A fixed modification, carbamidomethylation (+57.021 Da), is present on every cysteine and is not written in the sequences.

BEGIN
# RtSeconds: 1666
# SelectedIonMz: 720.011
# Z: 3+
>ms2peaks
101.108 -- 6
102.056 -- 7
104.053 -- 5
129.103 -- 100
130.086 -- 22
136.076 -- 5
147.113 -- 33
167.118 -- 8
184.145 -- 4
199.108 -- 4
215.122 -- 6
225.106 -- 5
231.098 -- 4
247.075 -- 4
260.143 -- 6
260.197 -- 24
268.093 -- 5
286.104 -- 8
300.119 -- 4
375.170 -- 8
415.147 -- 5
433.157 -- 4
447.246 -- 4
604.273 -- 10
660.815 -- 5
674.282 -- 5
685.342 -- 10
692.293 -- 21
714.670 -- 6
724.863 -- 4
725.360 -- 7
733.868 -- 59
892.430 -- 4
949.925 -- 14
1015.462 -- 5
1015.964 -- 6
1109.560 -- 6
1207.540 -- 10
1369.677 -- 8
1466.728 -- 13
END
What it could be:
1. KMDSTEPPYSEARYNEIK, 99%
Mods: none
Chemical formula: C93H144N24O33S
Matched intensity: 80%
Measured neutral mass: 2157.011 Da
Order taken from the database: S4-E6, P8-Y9, S10-E11, A12-E16
Fragment assignments:
129.103: y1-H2O
733.868: y12 2+
147.113: y1
260.197: y2
130.086: y1-NH3
692.293: b6
1466.728: y12
685.342: y11 2+
375.170: b3
1369.677: y11
725.360: y12-NH3 2+
102.056: imm E
1015.964: y17 2+ isotope
1109.560: y9
101.108: a1
260.143: b2
136.076: imm Y
674.282: b6-H2O
1015.462: y17 2+
104.053: imm M
892.430: y15 2+
447.246: y7 2+
247.075: internal MD
231.098: internal TE
433.157: internal DSTE
724.863: y12-H2O 2+

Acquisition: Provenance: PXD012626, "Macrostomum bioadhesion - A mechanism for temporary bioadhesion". Organism of origin: Macrostomum lignano. The sample: strain: DV1; material: tail tissue; extract: deglycosylated. Digestion: Lys-N. These are HCD spectra acquired on Q Exactive.